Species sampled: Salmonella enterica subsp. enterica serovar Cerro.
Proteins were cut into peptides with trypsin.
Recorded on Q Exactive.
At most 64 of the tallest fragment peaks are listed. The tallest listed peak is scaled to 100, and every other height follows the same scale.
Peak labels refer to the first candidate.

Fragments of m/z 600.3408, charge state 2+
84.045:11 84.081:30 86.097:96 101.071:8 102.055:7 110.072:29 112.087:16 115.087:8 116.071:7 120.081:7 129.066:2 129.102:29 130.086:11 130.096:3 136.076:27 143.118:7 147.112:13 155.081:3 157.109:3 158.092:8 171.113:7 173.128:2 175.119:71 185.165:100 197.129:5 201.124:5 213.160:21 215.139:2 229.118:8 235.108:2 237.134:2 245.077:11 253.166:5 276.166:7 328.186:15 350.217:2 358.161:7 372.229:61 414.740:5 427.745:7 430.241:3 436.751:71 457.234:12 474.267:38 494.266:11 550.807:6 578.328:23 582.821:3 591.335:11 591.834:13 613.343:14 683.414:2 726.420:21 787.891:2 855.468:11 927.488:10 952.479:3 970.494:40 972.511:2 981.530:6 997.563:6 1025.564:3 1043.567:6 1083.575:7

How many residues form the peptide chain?
It has 10 residues.

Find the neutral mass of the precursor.
Result 1198.667 Da; calc: (m/z − 1.00728) × 2.

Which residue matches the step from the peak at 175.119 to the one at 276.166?
Taking the difference yields 101.047, in agreement with threonine (T), residue mass 101.048.

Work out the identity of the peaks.
84.045  imm(E-H2O)
86.097  imm(L/I)
102.055  imm(E)
112.087  imm(R-NH3)
157.109  y1-H2O
158.092  y1-NH3
175.119  y1
185.165  a2
201.124  int ID-CO
213.160  b2
229.118  int ID
245.077  int DE
276.166  y2
328.186  b3
358.161  int IDE
372.229  y6^2
427.745  y7-H2O^2
436.751  y7^2
457.234  b4
474.267  y4
494.266  y8^2
550.807  y9^2
591.335  precursor-H2O^2
591.834  precursor-H2O^2 13C
613.343  y5-NH3
726.420  b6
855.468  y7-NH3
970.494  y8-NH3
997.563  a9
1025.564  b9
1083.575  y9-NH3

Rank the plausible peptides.
VIDELRPTTR
Match confidence: confident

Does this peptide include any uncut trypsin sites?
None present.

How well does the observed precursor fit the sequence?
Expected m/z 600.3408; deviation +0.1 ppm.

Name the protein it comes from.
ATP-dependent RNA helicase SrmB (srmB, A0A2T9QD19), residues 375 to 384 (not unique: other genes encoding it, 1).

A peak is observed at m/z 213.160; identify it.
The peak at m/z 213.160 is assigned to b2, which represents the first 2 residues (VI), charge 1+.